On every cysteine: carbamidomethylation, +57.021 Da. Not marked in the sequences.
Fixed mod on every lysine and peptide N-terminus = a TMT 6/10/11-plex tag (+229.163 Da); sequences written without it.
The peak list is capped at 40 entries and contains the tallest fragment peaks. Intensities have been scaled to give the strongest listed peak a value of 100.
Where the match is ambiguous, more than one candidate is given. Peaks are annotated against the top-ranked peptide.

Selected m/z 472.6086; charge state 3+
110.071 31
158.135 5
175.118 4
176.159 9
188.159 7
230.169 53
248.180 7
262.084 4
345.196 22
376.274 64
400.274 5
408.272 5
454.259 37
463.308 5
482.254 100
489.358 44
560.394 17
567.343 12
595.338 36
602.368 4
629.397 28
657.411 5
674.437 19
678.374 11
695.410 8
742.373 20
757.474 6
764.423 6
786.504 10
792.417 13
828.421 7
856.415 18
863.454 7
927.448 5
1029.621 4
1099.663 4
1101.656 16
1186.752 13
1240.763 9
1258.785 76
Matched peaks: 376.274 y(1) +K; 489.358 y(2) +L; 560.394 y(3) +A; 674.437 y(4) +N; 345.196 b(1) +D; 482.254 b(2) +H; 595.338 b(3) +L; 742.373 b(4) +M(ox); 856.415 b(5) +N; 927.448 b(6) +A; 657.411 y(4)-NH3; 757.474 y(5)-CH4SO; 678.374 b(4)-CH4SO; 792.417 b(5)-CH4SO; 863.454 b(6)-CH4SO; 454.259 a(2); 567.343 a(3); 828.421 a(5); 262.084 int(M(ox)N); 110.071 H immonium; 230.169 cleaved tag
Likeliest peptide: DHLM(ox)NALK
Match confidence: 0.99
PTMs: oxidation on M4 | Monoisotopic mass: 1414.8008 Da | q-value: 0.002 | Observed mass: 1414.804 Da | Stretches of unproven order: none

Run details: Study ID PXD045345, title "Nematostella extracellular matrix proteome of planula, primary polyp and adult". The sample was sourced from Nematostella vectensis. The study defines the extracellular matrix proteome (matrisome) of the sea anemone Nematostella vectensis and how it changes across life stages. Decellularized mesoglea from planula larvae (3 dpf), primary polyps (10 dpf) and adults was analysed in biological triplicates by TMT9plex quantitative proteomics with high pH fractionation. Sample conditions: material: decellularized mesoglea (extracellular matrix). Protease: trypsin. The mass spectrometer used for acquisition was Q Exactive.